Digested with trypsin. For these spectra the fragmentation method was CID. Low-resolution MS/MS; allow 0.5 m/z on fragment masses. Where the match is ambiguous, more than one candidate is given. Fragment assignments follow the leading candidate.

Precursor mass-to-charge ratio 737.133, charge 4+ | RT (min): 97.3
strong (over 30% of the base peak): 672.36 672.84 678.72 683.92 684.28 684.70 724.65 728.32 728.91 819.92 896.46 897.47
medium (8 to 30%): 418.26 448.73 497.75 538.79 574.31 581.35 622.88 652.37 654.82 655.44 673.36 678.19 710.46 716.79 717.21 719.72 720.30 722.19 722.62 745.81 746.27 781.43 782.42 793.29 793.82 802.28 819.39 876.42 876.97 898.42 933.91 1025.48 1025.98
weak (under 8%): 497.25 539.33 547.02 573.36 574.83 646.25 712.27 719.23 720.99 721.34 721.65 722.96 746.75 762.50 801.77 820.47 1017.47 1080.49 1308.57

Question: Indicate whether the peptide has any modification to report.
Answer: Yes. What should be reported: a TMTpro tag on the N-terminus and oxidation on M11.

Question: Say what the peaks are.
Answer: 573.36 y5 | 710.46 y6 +H | 538.79 y10++ | 574.31 y11++ +A | 672.36 y13++ +PV | 746.27 y14++ +M(ox) | 819.92 y15++ +F | 876.97 y16++ +N | 933.91 y17++ +N | 622.88 y17+++ | 1025.98 y19++ +PS | 684.28 y19+++ | 722.62 y20+++ +D | 418.26 b1 +(tmtpro)-I | 581.35 b2 +Y | 652.37 b3 +A | 781.43 b4 +E | 896.46 b5 +D | 1080.49 b7 +PS | 1308.57 b9 +NN | 448.73 y13+++ or b5++ | 497.75 y14+++ or b6++ | 782.42 b4 13C | 897.47 b5 13C

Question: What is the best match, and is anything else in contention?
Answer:
- (tmtpro)-IYAEDPSNNFM(ox)PVAGPLVHLSTPR - 0.99

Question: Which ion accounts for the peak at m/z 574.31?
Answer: m/z 574.31: y11++, the last 11 residues (AGPLVHLSTPR), charge 2+.

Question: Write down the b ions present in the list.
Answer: b1, b2, b3, b4, b5, b7 and b9.